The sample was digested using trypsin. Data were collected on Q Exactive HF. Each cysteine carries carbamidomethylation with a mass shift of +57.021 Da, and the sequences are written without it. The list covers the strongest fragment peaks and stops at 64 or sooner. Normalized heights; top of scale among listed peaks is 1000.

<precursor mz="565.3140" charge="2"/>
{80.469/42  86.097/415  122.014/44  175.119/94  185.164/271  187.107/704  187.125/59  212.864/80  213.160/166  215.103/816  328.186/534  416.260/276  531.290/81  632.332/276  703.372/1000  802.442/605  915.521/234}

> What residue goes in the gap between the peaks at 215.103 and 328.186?
They sit 113.083 apart, and that matches leucine or isoleucine (L/I) (residue mass 113.084).

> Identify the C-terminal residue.
Residue: arginine (R).

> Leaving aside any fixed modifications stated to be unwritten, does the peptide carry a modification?
No, none.

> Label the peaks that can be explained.
86.097  imm(L/I)
175.119  y1
185.164  internal-VL-CO
187.107  a2
213.160  internal-VL
215.103  b2
328.186  b3
416.260  y4
531.290  y5
632.332  y6
703.372  y7
802.442  y8
915.521  y9

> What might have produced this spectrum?
DVLVATDVAAR (0.99)

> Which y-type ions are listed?
y1, y4, y5, y6, y7, y8 and y9.